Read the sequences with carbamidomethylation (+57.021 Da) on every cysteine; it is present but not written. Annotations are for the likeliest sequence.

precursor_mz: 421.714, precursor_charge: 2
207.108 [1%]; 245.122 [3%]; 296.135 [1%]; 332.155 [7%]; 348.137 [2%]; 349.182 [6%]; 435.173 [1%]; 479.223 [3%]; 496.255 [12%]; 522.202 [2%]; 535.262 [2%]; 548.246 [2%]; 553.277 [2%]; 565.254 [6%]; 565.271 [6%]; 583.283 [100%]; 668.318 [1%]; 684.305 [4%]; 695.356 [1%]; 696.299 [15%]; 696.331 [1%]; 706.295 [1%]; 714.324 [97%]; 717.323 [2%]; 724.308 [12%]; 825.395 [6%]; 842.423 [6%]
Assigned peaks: 245.122 y2-NH3, 332.155 y3-NH3, 349.182 y3, 479.223 y4-NH3, 496.255 y4, 565.271 y5-H2O, 583.283 y5, 668.318 b6, 714.324 y6, 842.423 prec
Possible peptides:
1) KMSFSSR 0.99
PTMs: none; Monoisotopic mass: 841.4116 Da; Backbone bonds with an ion: 5 of 6; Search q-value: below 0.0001; Protein: Deoxyhypusine synthase-like protein (CC_0359, Q9AB72); Position in protein: 54-60; Organism: Caulobacter vibrioides; Measured neutral mass: 841.413 Da

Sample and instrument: Source species: Caulobacter vibrioides NA1000. Sample conditions: strain: NA1000; medium: PYE. The peptides come from proteins digested with trypsin. Instrument used: timsTOF Pro.